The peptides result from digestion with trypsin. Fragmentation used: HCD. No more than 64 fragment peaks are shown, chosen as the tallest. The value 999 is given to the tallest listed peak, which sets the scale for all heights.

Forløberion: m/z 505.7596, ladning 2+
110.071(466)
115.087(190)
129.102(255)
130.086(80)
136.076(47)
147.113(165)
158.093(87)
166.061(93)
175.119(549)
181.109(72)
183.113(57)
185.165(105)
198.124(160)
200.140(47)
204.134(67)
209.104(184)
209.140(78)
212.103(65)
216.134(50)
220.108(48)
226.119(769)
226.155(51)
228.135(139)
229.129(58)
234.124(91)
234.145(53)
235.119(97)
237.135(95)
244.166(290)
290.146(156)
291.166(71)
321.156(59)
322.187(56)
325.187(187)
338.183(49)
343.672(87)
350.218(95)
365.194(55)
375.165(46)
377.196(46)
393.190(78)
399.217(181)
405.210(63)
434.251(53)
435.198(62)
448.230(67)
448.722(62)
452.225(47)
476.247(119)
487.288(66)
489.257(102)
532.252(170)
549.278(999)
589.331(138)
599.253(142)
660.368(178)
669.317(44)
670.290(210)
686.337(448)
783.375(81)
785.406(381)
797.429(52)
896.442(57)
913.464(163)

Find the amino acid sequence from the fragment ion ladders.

The precursor has m/z 505.7596 and charge 2+, which gives a neutral mass of 1009.505 Da.

Reading from the C-terminal end, the y series starts at water plus a proton (19.018):
y1 175.119: +156.101 = R
y2 338.183: +163.064 = Y
y3 452.225: +114.042 = N
y4 549.278: +97.053 = P
y5 686.337: +137.059 = H
y6 785.406: +99.069 = V
y7 913.464: +128.058 = Q
From the final y ion to the full peptide (MH+): 97.05 = P

From a start of one proton (1.007), the b ions read from the N-terminal end:
b2 226.119: +225.112 = a gap that could be P + Q
b3 325.187: +99.068 = V

For the matched peptide, PQVHPNYR, the calculated mass is 1009.509 Da.

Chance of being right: 0.99
Labelled peaks:
- 175.119: y1
- 338.183: y2
- 452.225: y3
- 549.278: y4
- 686.337: y5
- 343.672: y5++
- 785.406: y6
- 913.464: y7
- 226.119: b2
- 325.187: b3
- 158.093: y1-NH3
- 321.156: y2-NH3
- 435.198: y3-NH3
- 532.252: y4-NH3
- 669.317: y5-NH3
- 896.442: y7-NH3
- 448.722: y7-NH3++
- 198.124: a2
- 200.140: internal QV-CO
- 209.140: internal VH-CO
- 212.103: internal PN
- 228.135: internal QV
- 235.119: internal HP
- 237.135: internal VH
- 365.194: internal QVH
- 375.165: internal PNY
- 448.230: internal VHPN
- 110.071: immonium H
- 136.076: immonium Y